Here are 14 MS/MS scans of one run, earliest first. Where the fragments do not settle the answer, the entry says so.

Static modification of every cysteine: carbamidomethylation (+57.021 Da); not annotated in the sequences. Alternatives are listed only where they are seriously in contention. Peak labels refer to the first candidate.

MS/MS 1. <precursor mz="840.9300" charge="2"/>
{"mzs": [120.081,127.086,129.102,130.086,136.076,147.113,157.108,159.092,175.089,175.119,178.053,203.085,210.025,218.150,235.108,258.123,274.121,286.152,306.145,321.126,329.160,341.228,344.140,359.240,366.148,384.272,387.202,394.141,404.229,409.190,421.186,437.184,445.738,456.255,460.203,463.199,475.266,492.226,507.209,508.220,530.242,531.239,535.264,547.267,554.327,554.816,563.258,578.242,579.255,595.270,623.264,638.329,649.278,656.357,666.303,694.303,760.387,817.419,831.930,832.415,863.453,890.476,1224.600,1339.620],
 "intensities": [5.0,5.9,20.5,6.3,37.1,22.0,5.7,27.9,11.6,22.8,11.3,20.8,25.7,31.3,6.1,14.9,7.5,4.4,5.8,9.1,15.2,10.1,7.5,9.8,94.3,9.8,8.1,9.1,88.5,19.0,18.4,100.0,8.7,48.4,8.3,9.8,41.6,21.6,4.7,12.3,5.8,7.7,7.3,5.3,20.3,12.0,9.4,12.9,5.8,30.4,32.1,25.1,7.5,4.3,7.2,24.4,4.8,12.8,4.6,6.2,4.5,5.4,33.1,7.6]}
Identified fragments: 175.119: y1, 404.229: y3, 475.266: y4, 760.387: y7, 817.419: y8, 1224.600: y11, 1339.620: y12, 341.228: b3, 456.255: b4, 863.453: b7, 157.108: y1-H2O, 286.152: y2-NH3, 387.202: y3-NH3, 831.930: p-NH3^2, 120.081: immonium F, 136.076: immonium Y
Best match: LARDPFYGPSTATQR selected as M+1
Chance of being right: 0.99
Elemental formula: C74H114N22O23; Taxon: Leishmania tarentolae

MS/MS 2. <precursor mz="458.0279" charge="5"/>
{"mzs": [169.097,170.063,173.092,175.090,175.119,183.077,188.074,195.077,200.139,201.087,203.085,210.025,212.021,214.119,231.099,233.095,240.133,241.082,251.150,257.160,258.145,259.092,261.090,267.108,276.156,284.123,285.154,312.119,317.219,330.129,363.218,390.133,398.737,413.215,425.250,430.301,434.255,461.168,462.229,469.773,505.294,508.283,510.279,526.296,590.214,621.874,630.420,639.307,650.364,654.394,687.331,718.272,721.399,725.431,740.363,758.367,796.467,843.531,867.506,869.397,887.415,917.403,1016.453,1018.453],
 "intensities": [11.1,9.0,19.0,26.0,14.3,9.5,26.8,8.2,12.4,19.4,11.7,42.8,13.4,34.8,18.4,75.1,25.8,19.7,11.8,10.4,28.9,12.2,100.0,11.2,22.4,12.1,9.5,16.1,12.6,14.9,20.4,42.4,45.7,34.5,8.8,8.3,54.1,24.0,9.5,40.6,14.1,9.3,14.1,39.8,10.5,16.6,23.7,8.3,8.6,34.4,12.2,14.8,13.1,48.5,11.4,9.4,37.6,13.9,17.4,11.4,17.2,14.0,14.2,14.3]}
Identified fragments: 276.156: y2, 413.215: y3, 526.296: y4, 654.394: y5, 725.431: y6, 363.218: y6^2, 796.467: y7, 398.737: y7^2, 867.506: y8, 434.255: y8^2, 469.773: y9^2, 505.294: y10^2, 261.090: b2, 390.133: b3, 461.168: b4, 590.214: b5, 718.272: b6, 917.403: b8, 1018.453: b9, 258.145: y2-H2O, 508.283: y4-H2O, 425.250: y8-H2O^2, 233.095: a2, 173.092: AT internal, 183.077: EA-H2O internal, 200.139: KA internal, 201.087: EA internal, 214.119: AAA internal, 231.099: TE internal, 241.082: EE-H2O internal, 251.150: LH internal, 257.160: QK internal, 259.092: EE internal, 267.108: HE internal, 285.154: AAAA internal, 312.119: EEA-H2O internal, 330.129: EEA internal
Best match: MEEAEQKATEEAAAAAKLHEK selected as M+1
Chance of being right: 0.99
Elemental formula: C95H157N27O36S; Taxon: Leishmania tarentolae

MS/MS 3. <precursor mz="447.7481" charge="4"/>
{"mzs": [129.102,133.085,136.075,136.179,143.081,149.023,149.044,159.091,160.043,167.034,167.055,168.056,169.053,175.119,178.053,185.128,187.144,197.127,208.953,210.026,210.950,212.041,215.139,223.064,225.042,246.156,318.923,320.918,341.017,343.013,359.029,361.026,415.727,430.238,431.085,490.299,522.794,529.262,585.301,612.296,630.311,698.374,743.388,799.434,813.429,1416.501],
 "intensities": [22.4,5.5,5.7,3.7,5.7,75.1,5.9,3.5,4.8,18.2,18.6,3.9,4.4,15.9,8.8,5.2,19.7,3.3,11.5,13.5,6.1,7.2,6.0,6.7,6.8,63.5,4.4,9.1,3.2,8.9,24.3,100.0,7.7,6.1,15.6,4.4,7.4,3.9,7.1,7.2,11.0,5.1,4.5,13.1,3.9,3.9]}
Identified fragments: 175.119: y1, 246.156: y2, 415.727: y7^2, 522.794: y9^2, 143.081: b2, 529.262: b5, 630.311: b6, 743.388: b7, 813.429: y7-NH3, 612.296: b6-H2O
Best match: AAKEETLTLAELRDAR selected as M+1
Chance of being right: 0.90
Elemental formula: C75H131N23O27; Taxon: Leishmania tarentolae

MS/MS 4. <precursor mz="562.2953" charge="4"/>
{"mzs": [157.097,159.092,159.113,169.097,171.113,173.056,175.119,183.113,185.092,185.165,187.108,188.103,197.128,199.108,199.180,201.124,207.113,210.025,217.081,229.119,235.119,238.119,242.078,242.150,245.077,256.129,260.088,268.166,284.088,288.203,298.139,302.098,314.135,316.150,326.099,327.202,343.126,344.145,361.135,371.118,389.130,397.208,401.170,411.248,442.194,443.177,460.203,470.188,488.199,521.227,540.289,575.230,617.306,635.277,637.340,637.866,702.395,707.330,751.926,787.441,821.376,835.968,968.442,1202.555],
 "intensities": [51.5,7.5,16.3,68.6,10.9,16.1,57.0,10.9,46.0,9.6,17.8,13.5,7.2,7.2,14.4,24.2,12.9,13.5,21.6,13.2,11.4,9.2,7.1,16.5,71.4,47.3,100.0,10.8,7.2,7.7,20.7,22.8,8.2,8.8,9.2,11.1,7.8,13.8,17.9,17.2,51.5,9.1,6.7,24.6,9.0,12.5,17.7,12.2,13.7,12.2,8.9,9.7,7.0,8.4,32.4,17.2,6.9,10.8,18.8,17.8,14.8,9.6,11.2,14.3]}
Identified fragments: 175.119: y1, 411.248: y3, 540.289: y4, 637.340: y5, 637.866: y11^2, 702.395: y12^2, 751.926: y13^2, 787.441: y14^2, 835.968: y15^2, 260.088: b3, 389.130: b4, 488.199: b5, 575.230: b6, 242.078: b3-H2O, 371.118: b4-H2O, 470.188: b5-H2O, 361.135: a4, 460.203: a5, 238.119: SPA-H2O internal, 256.129: SPA internal, 268.166: PAV internal, 284.088: GDE-H2O internal, 298.139: EVS-H2O internal, 302.098: GDE internal, 316.150: EVS internal, 344.145: DEV internal, 397.208: PAVE internal, 401.170: GDEV internal
Best match: SGDEVSPAVEPLRGTLPEHVR selected as M+1
Chance of being right: 0.99
Elemental formula: C96H157N29O33; Taxon: Leishmania tarentolae

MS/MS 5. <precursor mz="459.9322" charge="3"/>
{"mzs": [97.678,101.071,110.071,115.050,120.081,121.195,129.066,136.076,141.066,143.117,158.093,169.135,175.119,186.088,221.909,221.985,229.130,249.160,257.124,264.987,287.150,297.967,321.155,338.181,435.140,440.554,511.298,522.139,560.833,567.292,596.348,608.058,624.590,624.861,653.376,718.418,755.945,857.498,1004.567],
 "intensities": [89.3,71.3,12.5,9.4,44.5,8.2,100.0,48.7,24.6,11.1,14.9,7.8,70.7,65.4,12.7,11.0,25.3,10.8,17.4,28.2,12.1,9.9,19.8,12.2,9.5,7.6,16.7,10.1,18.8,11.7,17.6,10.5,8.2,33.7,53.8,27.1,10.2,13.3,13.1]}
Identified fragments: 175.119: y1, 338.181: y2, 718.418: y6, 511.298: y8^2, 560.833: y9^2, 596.348: y10^2, 624.861: y11^2, 653.376: y12^2, 129.066: b2, 186.088: b3, 257.124: b4, 321.155: y2-NH3, 857.498: y7-NH3, 1004.567: y8-NH3, 101.071: a2, 158.093: a3, 229.130: a4, 115.050: GG internal, 120.081: immonium F, 136.076: immonium Y
Best match: AGGAVFRGPLLYR selected as M+1
Chance of being right: 0.99
Elemental formula: C64H101N19O15; Taxon: Leishmania tarentolae

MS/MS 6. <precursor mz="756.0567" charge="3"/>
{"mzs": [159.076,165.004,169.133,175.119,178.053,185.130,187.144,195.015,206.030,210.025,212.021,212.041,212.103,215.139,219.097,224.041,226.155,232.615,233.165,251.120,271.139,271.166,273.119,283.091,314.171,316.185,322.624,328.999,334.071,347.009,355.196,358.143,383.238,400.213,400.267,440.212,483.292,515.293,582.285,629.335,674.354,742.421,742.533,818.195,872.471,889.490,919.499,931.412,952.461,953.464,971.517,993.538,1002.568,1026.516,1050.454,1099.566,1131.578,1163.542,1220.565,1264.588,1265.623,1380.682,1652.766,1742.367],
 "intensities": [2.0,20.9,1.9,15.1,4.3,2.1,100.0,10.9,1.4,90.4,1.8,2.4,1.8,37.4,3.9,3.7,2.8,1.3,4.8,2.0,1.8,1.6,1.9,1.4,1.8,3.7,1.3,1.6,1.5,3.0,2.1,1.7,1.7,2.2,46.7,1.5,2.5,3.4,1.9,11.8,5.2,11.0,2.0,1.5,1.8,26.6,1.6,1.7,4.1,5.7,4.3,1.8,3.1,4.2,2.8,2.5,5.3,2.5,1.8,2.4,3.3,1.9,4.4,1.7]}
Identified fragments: 175.119: y1, 400.267: y3, 515.293: y4, 629.335: y5, 742.421: y6, 889.490: y7, 1002.568: y8, 1026.516: y18^2, 215.139: b2, 316.185: b3, 1163.542: b11, 1264.588: b12, 383.238: y3-NH3, 872.471: y7-NH3, 355.196: b4-H2O, 187.144: a2, 159.076: TG internal, 226.155: PK internal, 273.119: TGN internal, 440.212: INDP internal
Best match: TLTGNN(+0.98)GRFSNTIFINDPKR
Chance of being right: 0.45
Other contenders: TLTGNNGRFSN(+0.98)TIFINDPKR, probability 0.30; TLTGN(+0.98)NGRFSNTIFINDPKR, probability 0.20
Taxon: Leishmania tarentolae

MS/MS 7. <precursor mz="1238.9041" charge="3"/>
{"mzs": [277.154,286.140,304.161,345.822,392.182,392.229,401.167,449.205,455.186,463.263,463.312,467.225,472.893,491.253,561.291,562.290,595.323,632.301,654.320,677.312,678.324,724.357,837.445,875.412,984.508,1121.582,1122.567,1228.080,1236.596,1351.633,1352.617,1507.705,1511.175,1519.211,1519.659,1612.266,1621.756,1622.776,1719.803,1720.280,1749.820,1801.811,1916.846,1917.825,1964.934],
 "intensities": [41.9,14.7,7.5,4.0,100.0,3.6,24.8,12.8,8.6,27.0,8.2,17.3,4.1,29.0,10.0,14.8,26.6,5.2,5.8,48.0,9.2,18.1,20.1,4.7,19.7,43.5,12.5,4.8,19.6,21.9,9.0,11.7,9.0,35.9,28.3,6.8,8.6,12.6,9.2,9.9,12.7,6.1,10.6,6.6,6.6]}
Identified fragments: 304.161: y2, 467.225: y3, 595.323: y4, 724.357: y5, 837.445: y6, 984.508: y7, 1121.582: y8, 561.291: y8^2, 1236.596: y9, 1351.633: y10, 1507.705: y12, 1621.756: y13, 1749.820: y15, 875.412: y15^2, 1228.080: y24^2, 1519.211: y29^2, 277.154: b2, 392.182: b3, 491.253: b4, 562.290: b5, 677.312: b6, 286.140: DVA internal, 401.167: DVAD internal, 455.186: PNNE internal, 654.320: PNNEKA internal
Best match: YIDVADPNNEKASSSSSAGAGANGVDDHFLEKYER selected as M+1
Chance of being right: 0.99
Elemental formula: C157H237N45O60; Taxon: Leishmania tarentolae

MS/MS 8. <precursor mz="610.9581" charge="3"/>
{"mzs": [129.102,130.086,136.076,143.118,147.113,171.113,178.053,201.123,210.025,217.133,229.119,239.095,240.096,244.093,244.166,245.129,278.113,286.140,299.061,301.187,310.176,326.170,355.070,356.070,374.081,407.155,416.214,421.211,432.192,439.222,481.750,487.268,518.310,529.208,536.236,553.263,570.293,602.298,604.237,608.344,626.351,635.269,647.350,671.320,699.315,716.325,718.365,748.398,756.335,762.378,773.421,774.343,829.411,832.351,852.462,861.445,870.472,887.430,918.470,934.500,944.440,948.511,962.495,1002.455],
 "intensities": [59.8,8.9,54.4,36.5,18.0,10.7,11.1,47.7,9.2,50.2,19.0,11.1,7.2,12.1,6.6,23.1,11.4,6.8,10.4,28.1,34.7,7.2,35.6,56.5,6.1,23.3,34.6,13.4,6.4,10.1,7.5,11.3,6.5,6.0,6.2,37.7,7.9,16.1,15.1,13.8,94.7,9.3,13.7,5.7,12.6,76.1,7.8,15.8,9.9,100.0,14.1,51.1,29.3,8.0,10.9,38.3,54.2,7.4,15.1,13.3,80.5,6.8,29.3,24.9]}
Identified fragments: 147.113: y1, 310.176: y2, 439.222: y3, 553.263: y4, 716.325: y5, 829.411: y6, 944.440: y7, 171.113: b2, 487.268: b5, 602.298: b6, 774.343: b8, 887.430: b9, 1002.455: b10, 129.102: y1-H2O, 130.086: y1-NH3, 421.211: y3-H2O, 536.236: y4-NH3, 699.315: b7-H2O, 756.335: b8-H2O, 143.118: a2, 286.140: N(+0.98)GI internal, 407.155: YNE internal, 432.192: KGMD internal, 136.076: immonium Y
Best match: GLKGMDN(+0.98)GIDLYNEYK
Chance of being right: 0.98
Elemental formula: C80H123N19O28S; Taxon: Leishmania tarentolae

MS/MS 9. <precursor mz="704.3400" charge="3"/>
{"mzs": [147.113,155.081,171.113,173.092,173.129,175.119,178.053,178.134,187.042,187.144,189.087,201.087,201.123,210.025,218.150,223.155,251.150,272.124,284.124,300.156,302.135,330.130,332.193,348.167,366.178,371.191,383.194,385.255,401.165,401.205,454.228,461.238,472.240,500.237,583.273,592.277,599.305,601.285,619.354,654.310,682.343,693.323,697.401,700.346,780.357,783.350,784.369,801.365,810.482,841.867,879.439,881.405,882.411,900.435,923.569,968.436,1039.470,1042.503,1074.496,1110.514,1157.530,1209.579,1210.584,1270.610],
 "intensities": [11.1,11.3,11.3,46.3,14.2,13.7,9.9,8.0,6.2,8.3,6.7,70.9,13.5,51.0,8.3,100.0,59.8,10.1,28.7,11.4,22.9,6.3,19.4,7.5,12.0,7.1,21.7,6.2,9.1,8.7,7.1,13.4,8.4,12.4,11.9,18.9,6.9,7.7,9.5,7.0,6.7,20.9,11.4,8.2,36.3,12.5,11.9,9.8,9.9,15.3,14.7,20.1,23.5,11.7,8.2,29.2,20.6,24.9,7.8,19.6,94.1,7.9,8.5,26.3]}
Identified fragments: 147.113: y1, 218.150: y2, 332.193: y3, 461.238: y4, 592.277: y5, 693.323: y6, 780.357: y7, 881.405: y8, 968.436: y9, 1039.470: y10, 1110.514: y11, 1209.579: y12, 201.087: b2, 302.135: b3, 401.205: b4, 472.240: b5, 601.285: b6, 801.365: b8, 900.435: b9, 201.123: y2-NH3, 284.124: b3-H2O, 383.194: b4-H2O, 454.228: b5-H2O, 583.273: b6-H2O, 654.310: b7-H2O, 783.350: b8-H2O, 882.411: b9-H2O, 1210.584: b13-H2O, 173.092: a2, 171.113: VA internal, 189.087: ST internal, 272.124: AEA internal, 300.156: VAE internal, 330.130: EAE internal, 371.191: VAEA internal, 401.165: AEAE internal
Best match: AETVAEAEVVAASTSTMENAK selected as M+2
Chance of being right: 0.99
Elemental formula: C86H145N23O36S; Taxon: Leishmania tarentolae

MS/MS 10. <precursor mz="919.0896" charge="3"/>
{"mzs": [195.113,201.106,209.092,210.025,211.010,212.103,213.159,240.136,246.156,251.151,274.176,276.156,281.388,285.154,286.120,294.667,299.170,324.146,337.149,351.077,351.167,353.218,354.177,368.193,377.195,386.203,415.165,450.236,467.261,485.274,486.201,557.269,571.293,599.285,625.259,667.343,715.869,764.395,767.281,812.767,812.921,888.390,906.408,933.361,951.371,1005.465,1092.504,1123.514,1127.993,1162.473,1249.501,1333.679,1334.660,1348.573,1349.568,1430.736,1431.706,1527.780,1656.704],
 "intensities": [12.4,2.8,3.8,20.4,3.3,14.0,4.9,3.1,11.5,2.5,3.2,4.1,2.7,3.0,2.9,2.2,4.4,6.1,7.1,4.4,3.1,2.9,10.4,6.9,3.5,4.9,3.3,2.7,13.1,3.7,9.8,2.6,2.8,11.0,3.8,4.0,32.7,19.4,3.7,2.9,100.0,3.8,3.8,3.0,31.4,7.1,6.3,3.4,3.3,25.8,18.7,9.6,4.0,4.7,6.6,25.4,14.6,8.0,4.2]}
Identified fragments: 276.156: y2, 767.281: y6, 951.371: y8, 1162.473: y10, 1249.501: y11, 625.259: y11^2, 1348.573: y12, 299.170: b3, 386.203: b4, 485.274: b5, 933.361: y8-H2O, 368.193: b4-H2O, 467.261: b5-H2O, 1349.568: y12 isotope
Best match: GQISVPM(+15.99)GEAIGSYVSPNPSTCDDEK selected as M+1
Chance of being right: 0.90
Elemental formula: C114H180N30O45S2; Taxon: Leishmania tarentolae

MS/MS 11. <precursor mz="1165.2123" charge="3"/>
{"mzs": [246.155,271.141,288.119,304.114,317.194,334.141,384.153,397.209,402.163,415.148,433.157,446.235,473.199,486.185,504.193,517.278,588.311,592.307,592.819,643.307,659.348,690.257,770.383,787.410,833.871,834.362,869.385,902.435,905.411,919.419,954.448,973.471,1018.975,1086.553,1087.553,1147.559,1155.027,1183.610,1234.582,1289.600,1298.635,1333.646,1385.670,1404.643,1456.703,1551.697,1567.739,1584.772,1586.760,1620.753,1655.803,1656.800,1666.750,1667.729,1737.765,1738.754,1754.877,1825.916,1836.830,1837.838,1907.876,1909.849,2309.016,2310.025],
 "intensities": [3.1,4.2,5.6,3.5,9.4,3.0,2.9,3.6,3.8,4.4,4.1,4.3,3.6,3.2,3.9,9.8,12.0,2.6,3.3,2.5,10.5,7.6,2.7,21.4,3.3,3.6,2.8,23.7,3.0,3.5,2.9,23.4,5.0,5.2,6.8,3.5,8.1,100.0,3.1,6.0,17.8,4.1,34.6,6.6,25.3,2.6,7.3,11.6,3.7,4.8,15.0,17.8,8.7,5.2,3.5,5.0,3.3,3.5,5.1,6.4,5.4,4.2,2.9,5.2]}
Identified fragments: 246.155: y2, 317.194: y3, 446.235: y4, 517.278: y5, 588.311: y6, 659.348: y7, 787.410: y8, 902.435: y9, 973.471: y10, 1086.553: y11, 1183.610: y12, 592.307: y12^2, 1298.635: y13, 1385.670: y14, 1456.703: y15, 1584.772: y16, 1655.803: y17, 1754.877: y18, 1825.916: y19, 304.114: b3, 433.157: b4, 504.193: b5, 690.257: b7, 1087.553: b10, 1289.600: b12, 1404.643: b13, 1551.697: b14, 1666.750: b15, 833.871: b15^2, 1737.765: b16, 869.385: b16^2, 1836.830: b17, 1907.876: b18, 954.448: b18^2, 2309.016: b22, 1155.027: b22^2, 770.383: y8-NH3, 1567.739: y16-NH3, 415.148: b4-H2O, 486.185: b5-H2O, 271.141: AQA internal, 288.119: SEA internal, 334.141: FDA internal, 397.209: DPLA internal, 402.163: QASD internal, 1656.800: y17 isotope, 1738.754: b16 isotope, 1837.838: b17 isotope, 2310.025: b22 isotope
Best match: TDSEAADKRISDDFDAVAQASDPLADQAAAEAAR selected as M+2
Chance of being right: 0.99
Elemental formula: C143H227N43O59; Taxon: Leishmania tarentolae

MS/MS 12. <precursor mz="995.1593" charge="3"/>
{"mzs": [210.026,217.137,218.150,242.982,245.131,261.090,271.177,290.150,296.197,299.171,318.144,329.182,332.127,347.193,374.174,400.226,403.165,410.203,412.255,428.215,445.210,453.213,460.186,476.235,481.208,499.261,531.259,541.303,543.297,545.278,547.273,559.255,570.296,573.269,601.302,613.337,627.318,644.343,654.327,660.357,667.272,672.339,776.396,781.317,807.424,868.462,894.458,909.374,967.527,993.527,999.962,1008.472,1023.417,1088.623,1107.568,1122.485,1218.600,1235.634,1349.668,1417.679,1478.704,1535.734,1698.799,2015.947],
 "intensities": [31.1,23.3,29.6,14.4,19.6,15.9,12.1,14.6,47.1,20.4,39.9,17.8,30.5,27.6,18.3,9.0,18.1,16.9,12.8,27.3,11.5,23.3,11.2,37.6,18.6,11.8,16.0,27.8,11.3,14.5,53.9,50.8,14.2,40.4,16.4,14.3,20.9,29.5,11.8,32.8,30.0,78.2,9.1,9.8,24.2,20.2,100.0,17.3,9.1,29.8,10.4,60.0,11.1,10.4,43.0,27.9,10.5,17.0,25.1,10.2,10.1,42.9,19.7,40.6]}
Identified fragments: 218.150: y2, 347.193: y3, 476.235: y4, 547.273: y5, 660.357: y6, 807.424: y7, 894.458: y8, 993.527: y9, 1107.568: y10, 1235.634: y11, 1349.668: y12, 1478.704: y13, 1535.734: y14, 1698.799: y15, 2015.947: y18, 1008.472: y18^2, 245.131: b2, 374.174: b3, 445.210: b4, 573.269: b6, 672.339: b7, 868.462: b9, 967.527: b10, 329.182: y3-H2O, 545.278: y10-H2O^2, 1218.600: y11-NH3, 999.962: y18-NH3^2, 654.327: b7-H2O, 217.137: a2, 644.343: a7, 261.090: ME internal, 296.197: VPV internal, 299.171: AAGV internal, 318.144: PGY internal, 332.127: MEA internal, 403.165: MEAA internal, 481.208: PGYY internal, 613.337: PVVPGY internal, 667.272: PGYYGE internal
Best match: IMEAAGVPVVPGYYGENQNVSFLAEEAK selected as M+1
Chance of being right: 0.99
Elemental formula: C134H204N32O43S; Taxon: Leishmania tarentolae

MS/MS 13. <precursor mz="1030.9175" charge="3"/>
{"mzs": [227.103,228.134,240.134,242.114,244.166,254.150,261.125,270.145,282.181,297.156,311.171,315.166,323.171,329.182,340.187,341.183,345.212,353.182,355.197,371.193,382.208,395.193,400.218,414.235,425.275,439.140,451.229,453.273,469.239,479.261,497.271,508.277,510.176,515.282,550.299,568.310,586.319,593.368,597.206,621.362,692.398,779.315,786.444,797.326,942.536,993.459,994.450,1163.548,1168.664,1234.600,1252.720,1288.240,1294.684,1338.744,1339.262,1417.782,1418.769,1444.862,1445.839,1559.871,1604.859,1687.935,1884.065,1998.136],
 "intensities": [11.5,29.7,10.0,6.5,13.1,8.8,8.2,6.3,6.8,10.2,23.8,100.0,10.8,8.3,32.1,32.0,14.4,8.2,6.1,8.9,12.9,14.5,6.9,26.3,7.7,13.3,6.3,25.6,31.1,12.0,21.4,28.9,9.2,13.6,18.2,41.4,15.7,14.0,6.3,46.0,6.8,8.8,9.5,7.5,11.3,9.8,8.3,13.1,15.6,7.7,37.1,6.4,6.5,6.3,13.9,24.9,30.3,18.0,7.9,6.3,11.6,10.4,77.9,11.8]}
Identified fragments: 244.166: y2, 345.212: y3, 1444.862: y12, 1559.871: y13, 1687.935: y15, 1884.065: y17, 942.536: y17^2, 1168.664: y21^2, 1252.720: y23^2, 1288.240: y24^2, 1338.744: y25^2, 315.166: b3, 414.235: b4, 515.282: b5, 586.319: b6, 297.156: b3-H2O, 497.271: b5-H2O, 568.310: b6-H2O, 227.103: PE internal, 228.134: VQ internal, 240.134: APA internal, 254.150: PVG internal, 270.145: TAP internal, 311.171: QVT-H2O internal, 329.182: QVT internal, 340.187: PEL internal, 341.183: TAPA internal, 395.193: PAPE internal, 400.218: QVTA internal, 453.273: PELL internal, 508.277: PAPEL internal, 621.362: PAPELL internal
Best match: SVQVTAPAPELLPVGADLFAILREEKTPK selected as M+1
Chance of being right: 0.90
Elemental formula: C141H233N35O42; Taxon: Leishmania tarentolae

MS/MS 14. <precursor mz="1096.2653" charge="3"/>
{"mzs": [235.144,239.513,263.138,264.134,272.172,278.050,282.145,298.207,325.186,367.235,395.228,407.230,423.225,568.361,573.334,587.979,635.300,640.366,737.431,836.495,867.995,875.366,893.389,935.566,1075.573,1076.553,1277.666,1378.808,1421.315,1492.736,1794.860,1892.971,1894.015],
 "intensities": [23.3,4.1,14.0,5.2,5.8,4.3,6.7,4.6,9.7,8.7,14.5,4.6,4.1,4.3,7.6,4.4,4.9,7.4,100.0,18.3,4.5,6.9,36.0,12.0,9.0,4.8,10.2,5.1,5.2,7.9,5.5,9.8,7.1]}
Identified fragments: 737.431: y7, 836.495: y8, 935.566: y9, 263.138: b2, 235.144: a2, 264.134: PSP-H2O internal, 282.145: PSP internal, 395.228: PSPL internal
Best match: VYPSPLPATAFAVLSHNAADSLQVVPPPSLAR selected as M+1
Chance of being right: 0.60

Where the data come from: The study covers Leishmania tarentolae and Trypanosoma cruzi cruzi. The peptides come from proteins digested with trypsin. Instrument used: Q Exactive. Fragmentation used: HCD.